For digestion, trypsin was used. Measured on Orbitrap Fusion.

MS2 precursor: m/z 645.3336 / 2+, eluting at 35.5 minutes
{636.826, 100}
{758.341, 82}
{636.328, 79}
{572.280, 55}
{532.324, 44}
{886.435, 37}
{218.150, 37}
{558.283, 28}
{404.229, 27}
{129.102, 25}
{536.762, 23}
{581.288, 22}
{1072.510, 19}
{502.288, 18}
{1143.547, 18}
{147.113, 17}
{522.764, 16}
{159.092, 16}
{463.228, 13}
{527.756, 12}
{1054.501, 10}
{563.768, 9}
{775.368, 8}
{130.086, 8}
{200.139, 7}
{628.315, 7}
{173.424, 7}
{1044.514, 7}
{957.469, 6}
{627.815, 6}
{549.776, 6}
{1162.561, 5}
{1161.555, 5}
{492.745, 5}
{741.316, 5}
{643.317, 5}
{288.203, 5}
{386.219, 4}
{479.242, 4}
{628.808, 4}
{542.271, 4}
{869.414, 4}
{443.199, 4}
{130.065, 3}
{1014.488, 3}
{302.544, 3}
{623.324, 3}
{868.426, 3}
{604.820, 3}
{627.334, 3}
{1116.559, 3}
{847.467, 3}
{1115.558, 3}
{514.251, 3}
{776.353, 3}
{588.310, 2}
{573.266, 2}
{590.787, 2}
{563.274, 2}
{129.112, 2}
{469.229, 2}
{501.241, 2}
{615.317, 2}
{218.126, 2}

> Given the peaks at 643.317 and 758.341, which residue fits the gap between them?
Peak-to-peak difference 115.024; matches aspartate (D), residue mass 115.027.

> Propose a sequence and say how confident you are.
NGDRVTDKWAK
Confidence in the match: 99%

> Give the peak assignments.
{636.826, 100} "prec-NH3^2+"
{758.341, 82} "b7"
{636.328, 79} "prec-H2O^2+"
{572.280, 55} "b10^2+"
{532.324, 44} "y4"
{886.435, 37} "b8"
{218.150, 37} "y2"
{558.283, 28} "?"
{404.229, 27} "y3"
{129.102, 25} "y1-H2O"
{536.762, 23} "b9^2+"
{581.288, 22} "?"
{1072.510, 19} "b9"
{502.288, 18} "y8^2+"
{1143.547, 18} "b10"
{147.113, 17} "y1"
{522.764, 16} "?"
{159.092, 16} "imm. W"
{463.228, 13} "?"
{527.756, 12} "b9-H2O^2+"
{1054.501, 10} "b9-H2O"
{563.768, 9} "b10-NH3^2+"
{775.368, 8} "?"
{130.086, 8} "y1-NH3"
{200.139, 7} "y2-H2O"
{628.315, 7} "?"
{173.424, 7} "?"
{1044.514, 7} "a9"
{957.469, 6} "?"
{627.815, 6} "?"
{549.776, 6} "?"
{1162.561, 5} "?"
{1161.555, 5} "?"
{492.745, 5} "?"
{741.316, 5} "b7-NH3"
{643.317, 5} "b6"
{288.203, 5} "?"
{386.219, 4} "y3-H2O"
{479.242, 4} "?"
{628.808, 4} "?"
{542.271, 4} "b5"
{869.414, 4} "b8-NH3"
{443.199, 4} "b4"
{130.065, 3} "?"
{1014.488, 3} "?"
{302.544, 3} "?"
{623.324, 3} "?"
{868.426, 3} "b8-H2O"
{604.820, 3} "?"
{627.334, 3} "?"
{1116.559, 3} "a10 13C"
{847.467, 3} "y7"
{1115.558, 3} "a10"
{514.251, 3} "?"
{776.353, 3} "?"
{588.310, 2} "y10^2+"
{573.266, 2} "?"
{590.787, 2} "?"
{563.274, 2} "b10-H2O^2+"
{129.112, 2} "imm. R"
{469.229, 2} "?"
{501.241, 2} "int(DKWA)"
{615.317, 2} "a6"
{218.126, 2} "?"

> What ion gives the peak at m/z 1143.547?
The ion at m/z 1143.547 is b10, corresponding to the first 10 residues (NGDRVTDKWA), charge 1+.

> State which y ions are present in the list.
y1, y2, y3, y4, y7, y8 and y10.